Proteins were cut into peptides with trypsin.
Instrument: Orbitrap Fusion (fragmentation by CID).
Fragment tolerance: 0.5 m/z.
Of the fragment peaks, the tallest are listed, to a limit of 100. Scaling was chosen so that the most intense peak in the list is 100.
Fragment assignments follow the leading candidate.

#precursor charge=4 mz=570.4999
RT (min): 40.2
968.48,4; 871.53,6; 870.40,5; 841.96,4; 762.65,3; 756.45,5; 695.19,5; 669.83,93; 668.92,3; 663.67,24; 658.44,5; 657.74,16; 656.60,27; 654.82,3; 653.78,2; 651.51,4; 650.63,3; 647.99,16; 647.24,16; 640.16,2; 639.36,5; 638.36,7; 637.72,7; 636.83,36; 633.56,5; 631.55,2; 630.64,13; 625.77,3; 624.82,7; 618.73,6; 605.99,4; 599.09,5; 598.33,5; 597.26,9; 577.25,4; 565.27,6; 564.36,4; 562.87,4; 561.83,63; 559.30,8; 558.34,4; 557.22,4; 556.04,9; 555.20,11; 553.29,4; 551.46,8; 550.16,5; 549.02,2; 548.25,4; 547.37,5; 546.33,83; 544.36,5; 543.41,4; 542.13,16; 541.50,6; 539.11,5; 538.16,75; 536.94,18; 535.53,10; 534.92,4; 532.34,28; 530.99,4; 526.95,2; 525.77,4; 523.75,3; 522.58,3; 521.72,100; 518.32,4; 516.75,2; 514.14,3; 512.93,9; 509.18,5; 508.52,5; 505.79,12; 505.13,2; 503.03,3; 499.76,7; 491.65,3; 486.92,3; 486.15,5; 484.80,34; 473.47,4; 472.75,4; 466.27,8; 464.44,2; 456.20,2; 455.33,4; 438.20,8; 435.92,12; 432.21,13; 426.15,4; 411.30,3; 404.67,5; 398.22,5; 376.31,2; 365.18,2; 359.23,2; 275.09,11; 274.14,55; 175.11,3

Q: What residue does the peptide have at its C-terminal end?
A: R, arginine.

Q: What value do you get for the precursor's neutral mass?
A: Mass (neutral) 2277.970 Da, computed as (m/z − 1.00728) × 4.

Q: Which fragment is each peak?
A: y1+ = 175.11, y2+ = 274.14, y4+ = 518.32, y8++ = 484.80, y9++ = 535.53, y14+++ = 561.83, b3+ = 597.26, b9++ = 656.60, y8-H3PO4+ = 870.40, y8-H3PO4++ = 435.92, b15-H3PO4+++ = 636.83, y11++ or b9-H2O++ = 647.24, prec-H3PO4++++ = 546.33

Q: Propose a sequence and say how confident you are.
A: (tmt)-VMHTQC(cam)HSTPDS(ph)AEDVR (prob. 0.98)